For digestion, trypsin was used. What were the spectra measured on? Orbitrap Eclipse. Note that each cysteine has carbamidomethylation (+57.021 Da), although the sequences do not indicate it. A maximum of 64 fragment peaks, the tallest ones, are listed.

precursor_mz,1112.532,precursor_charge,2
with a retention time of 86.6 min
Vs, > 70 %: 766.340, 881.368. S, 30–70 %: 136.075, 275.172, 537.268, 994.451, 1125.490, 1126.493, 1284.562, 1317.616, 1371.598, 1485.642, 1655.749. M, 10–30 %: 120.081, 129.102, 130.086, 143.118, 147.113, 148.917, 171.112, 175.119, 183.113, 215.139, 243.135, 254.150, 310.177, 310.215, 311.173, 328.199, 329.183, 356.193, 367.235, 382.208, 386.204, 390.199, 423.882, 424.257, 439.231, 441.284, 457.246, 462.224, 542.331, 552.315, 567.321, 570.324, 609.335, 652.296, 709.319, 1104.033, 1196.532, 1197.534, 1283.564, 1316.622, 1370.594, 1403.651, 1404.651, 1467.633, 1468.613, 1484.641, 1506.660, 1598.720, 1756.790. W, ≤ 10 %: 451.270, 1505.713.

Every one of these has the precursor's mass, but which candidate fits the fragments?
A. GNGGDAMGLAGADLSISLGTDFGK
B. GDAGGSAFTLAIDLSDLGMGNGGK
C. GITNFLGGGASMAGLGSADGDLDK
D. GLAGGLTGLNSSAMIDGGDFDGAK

Option D. Matched ions (b and y): 1 for A, 1 for B, 3 for C and 17 for D.

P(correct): 0.99
Peaks accounted for: 766.340 is y8, 881.368 is y9, 1485.642 is y15 M+1, 275.172 is y3, 994.451 is y10, 537.268 is y5, 1126.493 is y11 M+1, 1125.490 is y11, 1371.598 is y14 M+1, 1284.562 is y13 M+1, 1370.594 is y14, 1484.641 is y15, 328.199 is a5, 1283.564 is y13, 215.139 is internal LT, 709.319 is y7, 356.193 is b5, 129.102 is y1-H2O, 390.199 is y4, 1196.532 is y12, 143.118 is a2, 120.081 is Imm-F, 542.331 is a7, 552.315 is b7-H2O, 570.324 is b7, 130.086 is y1-NH3, 147.113 is y1, 171.112 is b2, 386.204 is internal TGLN, 609.335 is b8-H2O, 329.183 is internal GGLT, 652.296 is y6, 451.270 is b6-H2O